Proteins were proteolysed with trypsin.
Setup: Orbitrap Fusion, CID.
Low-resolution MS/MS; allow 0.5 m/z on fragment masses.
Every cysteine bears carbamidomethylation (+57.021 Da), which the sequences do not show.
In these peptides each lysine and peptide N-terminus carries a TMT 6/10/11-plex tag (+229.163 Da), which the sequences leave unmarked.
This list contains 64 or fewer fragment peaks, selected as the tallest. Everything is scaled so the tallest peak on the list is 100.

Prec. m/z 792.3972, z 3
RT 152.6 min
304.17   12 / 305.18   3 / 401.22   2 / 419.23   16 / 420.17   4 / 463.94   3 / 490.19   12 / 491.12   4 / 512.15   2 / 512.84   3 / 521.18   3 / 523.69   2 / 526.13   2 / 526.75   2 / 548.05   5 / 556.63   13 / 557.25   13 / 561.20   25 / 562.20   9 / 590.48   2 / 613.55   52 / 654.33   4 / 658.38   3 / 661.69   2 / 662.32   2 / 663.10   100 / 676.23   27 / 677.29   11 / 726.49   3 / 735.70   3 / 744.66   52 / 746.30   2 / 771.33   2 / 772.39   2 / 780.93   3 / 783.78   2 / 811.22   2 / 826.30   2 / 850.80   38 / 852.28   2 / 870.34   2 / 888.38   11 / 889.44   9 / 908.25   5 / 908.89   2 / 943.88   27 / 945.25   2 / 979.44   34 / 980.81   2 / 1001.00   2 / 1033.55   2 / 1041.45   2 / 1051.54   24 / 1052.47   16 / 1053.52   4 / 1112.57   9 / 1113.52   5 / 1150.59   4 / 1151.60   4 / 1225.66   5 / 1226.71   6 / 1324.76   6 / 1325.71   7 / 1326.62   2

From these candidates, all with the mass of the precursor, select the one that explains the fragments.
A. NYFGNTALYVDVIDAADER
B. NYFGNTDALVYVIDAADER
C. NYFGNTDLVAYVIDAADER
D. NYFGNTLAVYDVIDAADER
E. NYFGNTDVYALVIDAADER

It's B: NYFGNTDALVYVIDAADER.

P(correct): 0.99
Assignments:
- 304.17: y2
- 419.23: y3
- 420.17: y3+i
- 490.19: y4
- 491.12: y4+i
- 557.25: b8(2+)
- 561.20: y5
- 562.20: y5+i
- 613.55: b9(2+)
- 654.33: b3
- 658.38: y6-H2O
- 663.10: b10(2+)
- 676.23: y6
- 677.29: y6+i
- 744.66: b11(2+)
- 771.33: y7-H2O
- 850.80: b13(2+)
- 888.38: y8
- 943.88: b15(2+)
- 979.44: b16(2+)
- 1041.45: b7
- 1051.54: y9
- 1052.47: y9+i
- 1112.57: b8
- 1113.52: b8+i
- 1150.59: y10
- 1225.66: b9
- 1324.76: b10